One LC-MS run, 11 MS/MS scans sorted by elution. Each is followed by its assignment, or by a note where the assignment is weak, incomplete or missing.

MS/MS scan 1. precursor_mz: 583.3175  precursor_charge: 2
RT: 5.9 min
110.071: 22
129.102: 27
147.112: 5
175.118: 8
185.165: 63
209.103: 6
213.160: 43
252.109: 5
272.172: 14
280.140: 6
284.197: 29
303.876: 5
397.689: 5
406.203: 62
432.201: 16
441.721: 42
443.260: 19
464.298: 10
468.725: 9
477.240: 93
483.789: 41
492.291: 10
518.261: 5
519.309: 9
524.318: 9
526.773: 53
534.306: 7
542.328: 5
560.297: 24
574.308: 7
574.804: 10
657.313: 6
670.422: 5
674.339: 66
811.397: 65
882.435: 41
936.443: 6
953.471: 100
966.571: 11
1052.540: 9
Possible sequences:
  IVAAHNKC[Carbamidomethyl]PR (near certain, 99%)
Peak identities:
immonium H	110.07
y1	175.12
a2	185.17
internal-AH	209.10
b2	213.16
internal-HN	252.11
y2	272.17
internal-AAH	280.14
b3	284.20
y6-NH3++	397.69
y6++	406.20
y3	432.20
y7++	441.72
a5	464.30
y8-NH3++	468.73
y8++	477.24
b5	492.29
y9-NH3++	518.26
y9++	526.77
y4	560.30
precursor-H2O++	574.31
precursor-NH3++	574.80
y5-NH3	657.31
y5	674.34
y6	811.40
y7	882.44
y8-NH3	936.44
y8	953.47
y9	1052.54

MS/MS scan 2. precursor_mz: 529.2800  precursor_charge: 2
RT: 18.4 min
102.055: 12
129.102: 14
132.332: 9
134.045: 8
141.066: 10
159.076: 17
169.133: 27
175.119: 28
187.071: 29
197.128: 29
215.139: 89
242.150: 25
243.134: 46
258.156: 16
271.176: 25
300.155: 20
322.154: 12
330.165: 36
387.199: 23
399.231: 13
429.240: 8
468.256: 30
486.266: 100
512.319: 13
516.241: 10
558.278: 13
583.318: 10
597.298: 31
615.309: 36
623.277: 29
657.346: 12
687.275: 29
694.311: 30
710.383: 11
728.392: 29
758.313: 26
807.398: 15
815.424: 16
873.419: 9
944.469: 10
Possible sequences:
  TVVEEIDPR (toss-up, 50%)
  TVEVEIDPR (long shot, 20%)
Peak identities, taking the likeliest candidate:
immonium E	102.06
y1	175.12
y3	387.20
b4	429.24
b5	558.28

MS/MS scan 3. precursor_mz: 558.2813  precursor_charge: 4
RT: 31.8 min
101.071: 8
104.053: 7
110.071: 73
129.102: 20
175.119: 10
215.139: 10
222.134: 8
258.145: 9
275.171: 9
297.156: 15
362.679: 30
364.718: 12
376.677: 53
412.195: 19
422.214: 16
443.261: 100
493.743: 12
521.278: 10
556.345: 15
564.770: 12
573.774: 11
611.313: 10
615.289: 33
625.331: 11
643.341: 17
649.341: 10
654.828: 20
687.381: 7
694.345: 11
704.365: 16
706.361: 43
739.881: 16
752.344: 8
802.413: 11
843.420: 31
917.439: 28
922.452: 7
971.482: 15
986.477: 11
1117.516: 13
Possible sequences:
  [Gln->pyro-Glu]-QRAFEHAVSHLQHGQFQAR (near certain, 99%)
Peak identities:
immonium Q	101.07
immonium H	110.07
y1	175.12
internal-AVS	258.15
b6++	376.68
b7++	412.20
y7++	422.21
y4	521.28
b10-H2O++	564.77
b10++	573.77
y10++	611.31
b5	615.29
y5	649.34
y11++	654.83
b12++	694.35
y12++	704.37
y6	706.36
y13++	739.88
b6	752.34
y7	843.42
b8	922.45
y8	971.48

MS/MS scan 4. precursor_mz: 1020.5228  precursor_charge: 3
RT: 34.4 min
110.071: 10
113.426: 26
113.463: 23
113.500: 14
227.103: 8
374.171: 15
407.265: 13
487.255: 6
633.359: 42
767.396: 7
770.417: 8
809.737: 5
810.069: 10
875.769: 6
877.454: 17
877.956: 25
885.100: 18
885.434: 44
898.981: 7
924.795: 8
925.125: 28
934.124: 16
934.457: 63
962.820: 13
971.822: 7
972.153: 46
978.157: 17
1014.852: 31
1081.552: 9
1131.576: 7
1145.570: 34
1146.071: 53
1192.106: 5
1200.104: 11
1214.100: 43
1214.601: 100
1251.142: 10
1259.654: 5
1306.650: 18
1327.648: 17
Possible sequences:
  GASQAGAPQGRVPEARPNSMVVEHPEFLK (toss-up, 60%)
Peak identities:
immonium H	110.07
internal-PEF	374.17
y3	407.27
internal-PEFL	487.26
y5	633.36
b16++	767.40
y6	770.42
y15++	877.45
y15++ M+1	877.96
precursor-NH3+++	1014.85
b23++	1145.57
b23++ M+1	1146.07
b24++	1214.10
b24++ M+1	1214.60
b14	1306.65

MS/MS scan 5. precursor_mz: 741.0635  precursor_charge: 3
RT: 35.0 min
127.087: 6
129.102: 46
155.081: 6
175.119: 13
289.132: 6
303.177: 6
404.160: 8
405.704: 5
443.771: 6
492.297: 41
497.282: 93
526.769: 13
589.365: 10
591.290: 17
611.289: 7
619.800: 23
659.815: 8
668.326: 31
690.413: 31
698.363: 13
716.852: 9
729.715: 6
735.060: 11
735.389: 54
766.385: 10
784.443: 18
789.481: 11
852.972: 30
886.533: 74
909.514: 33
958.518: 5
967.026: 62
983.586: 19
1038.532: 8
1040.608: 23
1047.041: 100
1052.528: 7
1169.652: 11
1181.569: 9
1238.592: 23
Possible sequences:
  KC[Carbamidomethyl]DLHRLEEGPPVTTVLTR (near certain, 99%)
Peak identities:
internal-GP-CO	127.09
internal-GP	155.08
y1	175.12
b2	289.13
b3	404.16
b6++	405.70
y8++	443.77
y9++	492.30
b8++	526.77
y5	589.37
b9++	591.29
b10-NH3++	611.29
b10++	619.80
b11-NH3++	659.82
b11++	668.33
y6	690.41
y18+++	698.36
b12++	716.85
precursor-H2O+++	735.06
precursor-NH3+++	735.39
b13++	766.39
y14++	784.44
y7	789.48
y15++	852.97
y8	886.53
y16++	909.51
y17-NH3++	958.52
y17++	967.03
y9	983.59
y18-NH3++	1038.53
y10	1040.61
y18++	1047.04
b8	1052.53
y11	1169.65
b9	1181.57
b10	1238.59

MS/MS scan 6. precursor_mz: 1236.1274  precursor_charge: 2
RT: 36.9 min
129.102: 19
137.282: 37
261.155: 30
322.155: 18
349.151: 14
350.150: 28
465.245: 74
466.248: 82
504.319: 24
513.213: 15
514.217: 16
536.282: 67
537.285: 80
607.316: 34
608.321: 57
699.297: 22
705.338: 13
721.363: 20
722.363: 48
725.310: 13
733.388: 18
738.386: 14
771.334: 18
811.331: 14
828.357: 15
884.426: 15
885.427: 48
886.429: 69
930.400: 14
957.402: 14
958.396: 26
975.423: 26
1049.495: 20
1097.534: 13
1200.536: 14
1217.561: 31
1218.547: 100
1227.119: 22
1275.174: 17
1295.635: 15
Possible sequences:
  TNVLGHLQQGGAPTPFDRNYGTK (toss-up, 60%)
Peak identities:
y1-H2O	129.10
y6-NH3	721.36
y6	738.39
y9	1097.53
precursor-H2O++	1227.12
y11	1295.64

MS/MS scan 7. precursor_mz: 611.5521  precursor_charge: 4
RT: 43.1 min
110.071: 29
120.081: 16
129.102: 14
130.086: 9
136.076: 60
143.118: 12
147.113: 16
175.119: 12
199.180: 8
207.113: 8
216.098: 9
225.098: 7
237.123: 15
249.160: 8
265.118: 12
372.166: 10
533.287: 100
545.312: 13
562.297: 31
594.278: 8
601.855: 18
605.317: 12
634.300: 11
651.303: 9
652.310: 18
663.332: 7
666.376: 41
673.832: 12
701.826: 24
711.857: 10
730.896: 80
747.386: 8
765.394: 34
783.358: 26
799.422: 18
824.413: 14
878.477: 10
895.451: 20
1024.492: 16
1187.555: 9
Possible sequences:
  C[Carbamidomethyl]KYISLIYTNYEAGKDDYVK (near certain, 99%)
Peak identities:
y1-H2O	129.10
y1-NH3	130.09
immonium Y	136.08
y1	147.11
y10++	594.28
b5-H2O	634.30
y11++	651.30
b5	652.31
y12++	701.83
b6-H2O	747.39
b6	765.39
y13++	783.36
y7	824.41
b7	878.48
y8	895.45
y9	1024.49
y10	1187.56

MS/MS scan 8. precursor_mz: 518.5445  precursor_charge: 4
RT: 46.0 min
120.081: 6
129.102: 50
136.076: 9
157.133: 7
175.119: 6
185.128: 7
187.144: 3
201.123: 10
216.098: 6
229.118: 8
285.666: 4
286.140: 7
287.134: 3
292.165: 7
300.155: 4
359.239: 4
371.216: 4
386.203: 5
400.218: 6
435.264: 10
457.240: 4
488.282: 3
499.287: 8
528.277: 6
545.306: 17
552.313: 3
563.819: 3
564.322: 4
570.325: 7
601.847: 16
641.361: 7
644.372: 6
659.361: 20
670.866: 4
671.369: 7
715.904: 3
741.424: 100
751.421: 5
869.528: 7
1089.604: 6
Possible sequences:
  IASQVAALDLGYKPGVEAIR (near certain, 99%)
Peak identities:
immonium Y	136.08
a2	157.13
y1	175.12
b2	185.13
internal-LD-CO	201.12
internal-SQ	216.10
internal-LD	229.12
y5-NH3++	285.67
internal-DLG	286.14
internal-ASQ	287.13
internal-YK	292.17
internal-ALD	300.16
y3	359.24
y7++	371.22
internal-ASQV	386.20
b4	400.22
y8++	435.26
y4	488.28
b5	499.29
y10++	545.31
b6-H2O	552.31
b6	570.33
y11++	601.85
b7	641.36
y6	644.37
y12++	659.36
y13++	715.90
y7	741.42
y14++	751.42
y10	1089.60

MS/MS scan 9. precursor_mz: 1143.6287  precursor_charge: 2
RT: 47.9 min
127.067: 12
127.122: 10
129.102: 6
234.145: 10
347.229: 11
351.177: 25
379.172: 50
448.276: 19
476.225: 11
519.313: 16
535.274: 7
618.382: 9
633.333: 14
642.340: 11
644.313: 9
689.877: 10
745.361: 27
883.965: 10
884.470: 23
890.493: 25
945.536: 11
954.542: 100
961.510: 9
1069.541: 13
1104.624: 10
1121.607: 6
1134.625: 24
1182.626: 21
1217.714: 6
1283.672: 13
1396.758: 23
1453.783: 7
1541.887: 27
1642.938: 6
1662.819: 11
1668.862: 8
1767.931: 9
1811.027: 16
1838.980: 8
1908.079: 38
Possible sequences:
  SGPHPPATPQVLTIGSQVATLSK (near certain, 99%)
Peak identities:
y1-H2O	129.10
y2	234.15
y3	347.23
a4	351.18
b4	379.17
y4	448.28
b5	476.23
y5	519.31
b11++	535.27
y6	618.38
b13-H2O++	633.33
b13++	642.34
b7	644.31
b14-H2O++	689.88
b8	745.36
b18++	884.47
y9	890.49
y19-H2O++	945.54
y19++	954.54
b20-H2O++	961.51
b11	1069.54
y11	1104.62
precursor-H2O++	1134.63
b12	1182.63
y12	1217.71
b13	1283.67
b14	1396.76
b15	1453.78
y15	1541.89
y16	1642.94
b17	1668.86
b18	1767.93
y18	1811.03
b19	1838.98
y19	1908.08

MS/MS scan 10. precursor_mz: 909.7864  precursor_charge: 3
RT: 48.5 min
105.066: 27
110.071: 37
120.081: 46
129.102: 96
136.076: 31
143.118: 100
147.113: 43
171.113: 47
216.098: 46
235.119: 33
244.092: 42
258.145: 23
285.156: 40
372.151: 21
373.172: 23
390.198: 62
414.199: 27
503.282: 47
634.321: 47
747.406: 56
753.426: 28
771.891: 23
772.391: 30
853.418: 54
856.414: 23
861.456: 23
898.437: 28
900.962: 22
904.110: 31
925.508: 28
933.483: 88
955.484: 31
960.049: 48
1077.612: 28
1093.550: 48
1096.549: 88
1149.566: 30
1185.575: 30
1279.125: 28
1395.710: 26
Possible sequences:
  AVNEQGKEVTEFGNKYWLMLNEK (near certain, 99%)
Peak identities:
immonium F	120.08
y1-H2O	129.10
immonium Y	136.08
a2	143.12
y1	147.11
b2	171.11
internal-NE-CO	216.10
internal-NE	244.09
y2-H2O	258.15
b3	285.16
internal-NEQ	372.15
y3-NH3	373.17
y3	390.20
b4	414.20
y4	503.28
y5	634.32
y6	747.41
y12++	771.89
y12++ M+1	772.39
b8	856.41
precursor-NH3+++	904.11
y7	933.48
b9	955.48
y18++	1093.55
y8	1096.55
b11	1185.58
y21++	1279.13
y11	1395.71

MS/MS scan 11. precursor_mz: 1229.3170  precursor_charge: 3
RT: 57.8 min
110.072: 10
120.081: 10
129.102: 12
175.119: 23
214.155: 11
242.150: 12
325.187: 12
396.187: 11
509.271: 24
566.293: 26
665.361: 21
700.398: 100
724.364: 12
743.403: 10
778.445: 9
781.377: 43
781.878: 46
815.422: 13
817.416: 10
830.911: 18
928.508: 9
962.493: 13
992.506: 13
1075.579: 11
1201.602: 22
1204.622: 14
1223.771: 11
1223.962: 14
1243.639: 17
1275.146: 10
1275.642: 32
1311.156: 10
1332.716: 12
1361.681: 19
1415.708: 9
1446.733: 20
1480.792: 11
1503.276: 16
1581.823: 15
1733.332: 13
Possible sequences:
  QLGNLGVLGITAPVQYGGSGLGYLEHVLVM[Oxidation]EEISR (toss-up, 60%)
Peak identities:
immonium H	110.07
y1	175.12
a2	214.16
b2	242.15
internal-PVQ	325.19
b4-NH3	396.19
b5-NH3	509.27
b6-NH3	566.29
b7-NH3	665.36
b8-NH3	778.45
y7-CH4SO	815.42
y13++	817.42
y8-CH4SO	928.51
y8	992.51
y23++	1275.15

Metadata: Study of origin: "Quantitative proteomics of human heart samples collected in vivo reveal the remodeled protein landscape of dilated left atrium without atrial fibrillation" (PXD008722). The sample under study is from Homo sapiens. Cleaved with trypsin. Instrument = Q Exactive; fragmentation = HCD.